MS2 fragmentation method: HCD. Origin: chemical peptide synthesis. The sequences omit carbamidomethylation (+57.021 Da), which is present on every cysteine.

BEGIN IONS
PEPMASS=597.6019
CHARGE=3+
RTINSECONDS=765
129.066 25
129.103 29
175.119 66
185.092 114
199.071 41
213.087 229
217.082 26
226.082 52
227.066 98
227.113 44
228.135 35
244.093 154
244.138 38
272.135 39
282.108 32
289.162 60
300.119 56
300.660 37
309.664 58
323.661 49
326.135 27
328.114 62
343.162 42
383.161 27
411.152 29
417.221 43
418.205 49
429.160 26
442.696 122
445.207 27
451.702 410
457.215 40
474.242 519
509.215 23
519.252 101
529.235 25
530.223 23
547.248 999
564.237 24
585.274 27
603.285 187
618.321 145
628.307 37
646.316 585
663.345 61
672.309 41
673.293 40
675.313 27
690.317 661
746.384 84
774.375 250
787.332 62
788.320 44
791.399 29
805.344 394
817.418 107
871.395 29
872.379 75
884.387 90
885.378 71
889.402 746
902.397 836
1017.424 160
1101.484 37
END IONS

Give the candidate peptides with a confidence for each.
SRSSEVQDPDSEGQNR (99%)

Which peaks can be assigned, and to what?
547.248 -> b(5), 902.397 -> y(8), 889.402 -> b(8), 690.317 -> y(6), 646.316 -> b(6), 474.242 -> y(4), 451.702 -> y(8)^2, 805.344 -> y(7), 774.375 -> b(7), 213.087 -> int. DP, 603.285 -> y(5), 1017.424 -> y(9), 244.093 -> int. QD, 618.321 -> a(6), 442.696 -> y(8)-18^2, 185.092 -> int. DP-28, 519.252 -> a(5), 884.387 -> y(8)-18, 746.384 -> a(7), 872.379 -> b(8)-17, 885.378 -> y(8)-17, 175.119 -> y(1), 328.114 -> int. DPD, 787.332 -> y(7)-18, 289.162 -> y(2), 300.119 -> int. PDS, 323.661 -> b(6)^2, 418.205 -> b(4), 788.320 -> y(7)-17, 227.113 -> b(2)-17, 417.221 -> y(3), 343.162 -> int. VQD, 672.309 -> y(6)-18, 199.071 -> int. SE-18, 457.215 -> y(4)-17, 673.293 -> y(6)-17, 272.135 -> y(2)-17, 244.138 -> b(2), 628.307 -> b(6)-18, 1101.484 -> b(10), 228.135 -> int. VQ, 282.108 -> int. PDS-18, 871.395 -> b(8)-18, 445.207 -> b(8)^2, 585.274 -> y(5)-18, 217.082 -> int. SE, 429.160 -> int. PDSE, 529.235 -> b(5)-18, 564.237 -> y(10)-18^2, 530.223 -> b(5)-17, 509.215 -> y(9)^2

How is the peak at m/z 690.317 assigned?
Peak at m/z 690.317, assigned y(6): the last 6 residues (SEGQNR), charge 1+.